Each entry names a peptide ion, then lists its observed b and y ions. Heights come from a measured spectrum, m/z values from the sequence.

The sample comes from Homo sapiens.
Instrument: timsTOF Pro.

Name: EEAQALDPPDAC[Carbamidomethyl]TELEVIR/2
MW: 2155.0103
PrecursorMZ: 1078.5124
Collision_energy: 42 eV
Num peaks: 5
458.188 634 b4
516.314 792 y4
642.309 840 b6
757.336 999 b7
1399.689 244 y12

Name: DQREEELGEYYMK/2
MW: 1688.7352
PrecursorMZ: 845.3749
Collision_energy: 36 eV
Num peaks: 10
278.153 551 y2
441.217 999 y3
529.237 440 b4
604.280 559 y4
658.279 425 b5
787.322 952 b6
790.344 307 y6
957.427 142 b8
1032.471 582 y8
1412.596 393 b11

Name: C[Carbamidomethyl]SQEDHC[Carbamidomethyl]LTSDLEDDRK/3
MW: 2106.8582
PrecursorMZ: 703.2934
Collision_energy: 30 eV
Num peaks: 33
248.070 58 b2
303.214 268 y2
331.659 126 y5^2
376.129 184 b3
388.201 605 y6^2
418.241 999 y3
445.714 58 y7^2
459.147 689 b7^2
505.171 310 b4
533.268 189 y4
539.754 531 y9^2
566.213 678 b9^2
596.296 205 y10^2
609.729 641 b10^2
620.198 957 b5
662.310 747 y5
667.243 741 b11^2
676.312 300 y11^2
744.841 657 y12^2
757.257 347 b6
775.394 452 y6
802.354 531 y13^2
845.820 631 b14^2
866.876 315 y14^2
890.421 358 y7
903.333 431 b15^2
917.288 300 b7
930.905 725 y15^2
974.421 899 y16^2
977.453 484 y8
981.384 247 b16^2
1030.372 242 b8
1078.501 426 y9

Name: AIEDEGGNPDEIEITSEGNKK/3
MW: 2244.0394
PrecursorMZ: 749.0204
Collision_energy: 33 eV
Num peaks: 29
275.208 266 y2
314.171 227 b3
382.201 312 y7^2
429.198 411 b4
438.743 315 y8^2
446.272 222 y4
503.264 271 y9^2
558.241 400 b5
559.806 299 y10^2
575.315 306 y5
615.262 183 b6
624.328 249 y11^2
662.347 231 y6
672.284 110 b7
730.367 407 y13^2
763.394 339 y7
786.326 176 b8
787.389 284 y14^2
815.900 328 y15^2
844.410 273 y16^2
876.479 150 y8
908.932 163 y17^2
966.445 304 y18^2
1005.521 114 y9
1030.966 999 y19^2
1118.605 156 y10
1127.449 46 b11
1247.648 183 y11
1459.728 123 y13

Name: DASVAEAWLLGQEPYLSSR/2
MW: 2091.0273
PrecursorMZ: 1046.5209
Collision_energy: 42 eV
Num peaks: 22
262.151 794 y2
349.183 789 y3
373.172 320 b4
444.209 272 b5
462.267 191 y4
573.251 832 b6
625.330 301 y5
644.289 999 b7
722.383 913 y6
830.368 483 b8
851.426 579 y7
943.452 674 b9
979.484 359 y8
1036.506 832 y9
1056.536 263 b10
1113.557 86 b11
1149.590 382 y10
1241.616 191 b12
1262.674 301 y11
1370.659 225 b13
1448.753 311 y12
1519.790 124 y13

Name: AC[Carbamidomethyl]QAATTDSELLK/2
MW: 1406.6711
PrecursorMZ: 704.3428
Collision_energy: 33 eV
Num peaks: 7
431.171 642 b4
704.303 999 b7
704.383 622 y6
906.478 184 y8
977.515 989 y9
1048.552 530 y10
1176.611 102 y11

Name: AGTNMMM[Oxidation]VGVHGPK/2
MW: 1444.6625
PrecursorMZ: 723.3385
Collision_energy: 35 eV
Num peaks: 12
301.187 886 y3
344.156 683 b4
438.246 668 y4
537.314 999 y5
594.336 646 y6
606.237 676 b6
693.404 308 y7
753.273 360 b7
840.440 759 y8
852.341 451 b8
971.480 579 y9
1102.521 330 y10

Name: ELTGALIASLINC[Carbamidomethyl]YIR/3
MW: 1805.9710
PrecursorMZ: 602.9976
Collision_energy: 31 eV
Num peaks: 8
451.266 999 y3
585.324 859 b6
611.297 526 y4
725.340 289 y5
769.445 517 b8
838.424 868 y6
839.471 552 y15^2
1109.577 596 y9